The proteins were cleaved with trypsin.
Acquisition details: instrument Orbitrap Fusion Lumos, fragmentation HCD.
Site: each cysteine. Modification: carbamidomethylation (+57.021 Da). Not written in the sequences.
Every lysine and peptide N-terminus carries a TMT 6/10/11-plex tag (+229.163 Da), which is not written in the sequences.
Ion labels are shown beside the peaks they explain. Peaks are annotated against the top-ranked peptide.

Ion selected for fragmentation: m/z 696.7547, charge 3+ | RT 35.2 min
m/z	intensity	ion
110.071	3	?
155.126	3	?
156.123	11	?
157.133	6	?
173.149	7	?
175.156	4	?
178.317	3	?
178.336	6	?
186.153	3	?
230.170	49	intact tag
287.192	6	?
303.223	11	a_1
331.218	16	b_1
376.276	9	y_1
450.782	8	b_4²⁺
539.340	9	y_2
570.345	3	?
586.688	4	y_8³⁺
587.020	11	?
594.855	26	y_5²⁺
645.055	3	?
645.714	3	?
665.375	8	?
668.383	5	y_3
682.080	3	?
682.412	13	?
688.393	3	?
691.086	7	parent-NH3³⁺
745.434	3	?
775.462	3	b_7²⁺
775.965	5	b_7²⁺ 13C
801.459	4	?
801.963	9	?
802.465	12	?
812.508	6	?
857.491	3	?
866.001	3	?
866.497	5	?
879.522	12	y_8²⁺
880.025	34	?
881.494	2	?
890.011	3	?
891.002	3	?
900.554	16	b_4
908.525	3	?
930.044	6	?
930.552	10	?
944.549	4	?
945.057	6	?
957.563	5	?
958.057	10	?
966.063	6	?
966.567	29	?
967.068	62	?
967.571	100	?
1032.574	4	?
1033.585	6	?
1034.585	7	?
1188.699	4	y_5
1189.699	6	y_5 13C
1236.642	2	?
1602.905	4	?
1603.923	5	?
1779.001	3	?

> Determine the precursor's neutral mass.
It comes to 2087.242 Da, via (m/z − 1.00728) × 3.

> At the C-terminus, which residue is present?
Residue: lysine (K).

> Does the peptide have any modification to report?
No, nothing to report.

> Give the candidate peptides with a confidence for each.
  TPKDYKEYK | 0.99